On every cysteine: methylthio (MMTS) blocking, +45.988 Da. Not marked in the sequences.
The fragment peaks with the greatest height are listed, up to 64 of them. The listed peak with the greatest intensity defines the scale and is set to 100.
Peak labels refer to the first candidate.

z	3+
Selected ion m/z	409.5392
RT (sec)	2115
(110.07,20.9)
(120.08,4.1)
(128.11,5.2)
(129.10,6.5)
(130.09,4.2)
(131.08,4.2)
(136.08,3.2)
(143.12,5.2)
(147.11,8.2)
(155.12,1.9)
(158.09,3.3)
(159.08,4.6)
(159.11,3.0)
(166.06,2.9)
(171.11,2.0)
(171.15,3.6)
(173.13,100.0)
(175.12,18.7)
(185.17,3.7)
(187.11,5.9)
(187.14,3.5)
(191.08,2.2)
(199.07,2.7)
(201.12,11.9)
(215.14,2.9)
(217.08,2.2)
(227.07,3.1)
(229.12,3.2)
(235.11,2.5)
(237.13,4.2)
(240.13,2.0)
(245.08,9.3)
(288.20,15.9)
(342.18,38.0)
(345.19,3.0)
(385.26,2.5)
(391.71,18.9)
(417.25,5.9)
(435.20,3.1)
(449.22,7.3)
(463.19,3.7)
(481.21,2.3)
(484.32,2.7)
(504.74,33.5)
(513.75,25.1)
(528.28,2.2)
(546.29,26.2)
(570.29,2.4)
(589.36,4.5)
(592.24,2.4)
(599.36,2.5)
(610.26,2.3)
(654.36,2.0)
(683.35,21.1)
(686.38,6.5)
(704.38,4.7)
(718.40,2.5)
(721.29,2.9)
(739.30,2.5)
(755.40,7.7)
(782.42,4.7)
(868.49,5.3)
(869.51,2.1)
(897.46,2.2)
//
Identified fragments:
a2: 173.13
y5 2+: 342.18
y8-H2O 2+: 504.74
y4: 546.29
y8 2+: 513.75
y5: 683.35
immonium H: 110.07
y6 2+: 391.71
y1: 175.12
y2: 288.20
b2: 201.12
internal ED: 245.08
y7 2+: 449.22
y3: 417.25
y6: 782.42
internal VH: 237.13
y1-NH3: 158.09
internal ED-H2O: 227.07
y9 2+: 570.29
internal ED-CO: 217.08
y4-H2O: 528.28
Candidates: {"SIEDVHEEIR": "99%"}
Molecular formula: C51H83N15O20; Mass error: +1.5 ppm; Bond coverage: 9 of 9; Species: Rattus norvegicus; Neutral mass: 1225.596 Da; Residues whose order the peaks leave open: none

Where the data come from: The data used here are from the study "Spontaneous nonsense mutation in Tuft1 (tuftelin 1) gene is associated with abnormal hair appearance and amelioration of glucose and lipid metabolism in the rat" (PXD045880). Source species: Rattus norvegicus. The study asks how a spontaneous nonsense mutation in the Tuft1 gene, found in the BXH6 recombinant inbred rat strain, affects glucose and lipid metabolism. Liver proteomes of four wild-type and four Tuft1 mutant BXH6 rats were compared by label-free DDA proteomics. Digestion enzyme: trypsin. Note that the data were acquired on Orbitrap Exploris 480 with HCD fragmentation.